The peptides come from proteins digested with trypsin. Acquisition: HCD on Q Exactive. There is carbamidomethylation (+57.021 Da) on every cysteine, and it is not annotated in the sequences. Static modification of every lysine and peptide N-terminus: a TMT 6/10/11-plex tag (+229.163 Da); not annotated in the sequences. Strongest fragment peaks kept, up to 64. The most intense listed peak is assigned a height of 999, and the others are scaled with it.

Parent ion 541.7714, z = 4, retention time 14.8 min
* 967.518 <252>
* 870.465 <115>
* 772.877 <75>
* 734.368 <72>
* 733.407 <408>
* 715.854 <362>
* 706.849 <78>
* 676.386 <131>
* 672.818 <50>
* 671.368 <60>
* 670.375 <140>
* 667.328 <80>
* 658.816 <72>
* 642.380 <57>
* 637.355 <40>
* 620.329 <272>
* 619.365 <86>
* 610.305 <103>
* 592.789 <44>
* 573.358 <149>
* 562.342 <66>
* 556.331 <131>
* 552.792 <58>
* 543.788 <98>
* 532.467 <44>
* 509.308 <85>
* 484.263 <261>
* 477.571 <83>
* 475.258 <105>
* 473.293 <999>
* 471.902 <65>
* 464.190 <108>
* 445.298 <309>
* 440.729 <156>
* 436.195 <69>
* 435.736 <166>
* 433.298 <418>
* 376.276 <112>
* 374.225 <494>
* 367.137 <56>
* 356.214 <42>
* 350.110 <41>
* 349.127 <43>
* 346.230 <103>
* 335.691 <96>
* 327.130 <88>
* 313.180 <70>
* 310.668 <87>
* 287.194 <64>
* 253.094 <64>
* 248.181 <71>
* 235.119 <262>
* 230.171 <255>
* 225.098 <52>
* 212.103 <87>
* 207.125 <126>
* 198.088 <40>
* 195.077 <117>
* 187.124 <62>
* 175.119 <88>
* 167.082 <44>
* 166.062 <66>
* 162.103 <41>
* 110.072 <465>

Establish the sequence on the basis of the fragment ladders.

The neutral mass is 2163.056 Da for the 4+ precursor at m/z 541.7714.

Starting from water plus a proton (19.018), the y series reads from the C-terminus:
y1 376.276: +357.258 = K(+229.16)
y2 433.298: +57.022 = G
y3 562.342: +129.044 = E
y4 619.365: +57.023 = G
y5 676.386: +57.021 = G
y6 733.407: +57.021 = G
y7 870.465: +137.058 = H
y8 967.518: +97.053 = P
MH+ minus the last y ion: 1196.55 = an unassigned stretch

With a proton (1.007) as the starting point, the b ladder from the N-terminus reads:
b1 287.194: +286.187 = G with the terminal +229.16
b2 374.225: +87.031 = S
b3 473.293: +99.068 = V
b4 620.329: +147.036 = M(+15.99)
b5 734.368: +114.039 = N

Between the cleavages of b 734.368 and y 967.518, by the precursor mass: 463.19 = an unassigned stretch

From these steps alone: GSVM[+15.9949]N{463.19}PHGGGEGK.

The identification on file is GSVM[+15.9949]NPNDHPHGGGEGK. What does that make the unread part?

Gap 463.19 -> PNDH (463.182)
Peptide mass: 2163.053 Da (calculated).

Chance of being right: 99%
Peak annotations: y1 376.276, y2 433.298, y3 562.342, y4 619.365, y5 676.386, y6 733.407, y7 870.465, y7^2 435.736, y8 967.518, y8^2 484.263, y9^2 552.792, y10^2 610.305, y11^2 667.328, y12^2 715.854, y12^3 477.571, y13^2 772.877, b1 287.194, b2 374.225, b3 473.293, b4 620.329, b5 734.368, y8-H2O^2 475.258, y9-H2O^2 543.788, y11-NH3^2 658.816, y12-H2O^2 706.849, b2-H2O 356.214, b4-CH4SO 556.331, b5-CH4SO 670.375, a2 346.230, a3 445.298, int(HP-CO) 207.125, int(NP) 212.103, int(DH-CO) 225.098, int(HP) 235.119, int(DH) 253.094, int(PND) 327.130, int(NDH) 367.137, int(PNDH) 464.190, Imm-H 110.072, intact tag 230.171